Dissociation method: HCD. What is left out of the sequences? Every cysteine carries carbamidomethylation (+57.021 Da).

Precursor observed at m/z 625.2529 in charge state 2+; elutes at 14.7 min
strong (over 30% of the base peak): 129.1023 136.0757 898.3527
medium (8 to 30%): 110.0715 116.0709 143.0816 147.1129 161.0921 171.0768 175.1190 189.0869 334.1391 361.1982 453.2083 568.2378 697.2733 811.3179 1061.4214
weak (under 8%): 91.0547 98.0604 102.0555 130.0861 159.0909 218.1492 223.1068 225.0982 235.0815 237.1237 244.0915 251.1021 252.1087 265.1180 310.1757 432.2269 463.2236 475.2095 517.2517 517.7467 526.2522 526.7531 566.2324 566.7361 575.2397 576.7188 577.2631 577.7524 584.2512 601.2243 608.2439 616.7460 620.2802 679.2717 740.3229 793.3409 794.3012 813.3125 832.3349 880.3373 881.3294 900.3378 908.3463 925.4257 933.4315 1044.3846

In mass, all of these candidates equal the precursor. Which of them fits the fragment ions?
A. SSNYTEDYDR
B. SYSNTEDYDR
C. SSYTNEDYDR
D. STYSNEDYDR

Chosen: D (STYSNEDYDR). Match counts for b and y ions: 4 for A, 5 for B, 5 for C and 8 for D.

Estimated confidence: 0.99
Fragment matches:
- 102.06: E immonium
- 136.08: Y immonium
- 161.09: a2
- 171.08: b2-H2O
- 175.12: y1
- 189.09: b2
- 223.11: int YS-CO
- 237.12: int TY-CO
- 244.09: int NE
- 251.10: int YS
- 265.12: int TY
- 334.14: b3-H2O
- 453.21: y3
- 568.24: y4
- 616.75: precursor-NH3²⁺
- 679.27: y5-H2O
- 697.27: y5
- 794.30: y6-NH3
- 811.32: y6
- 880.34: y7-H2O
- 881.33: y7-NH3
- 898.35: y7
- 1044.38: y8-NH3
- 1061.42: y8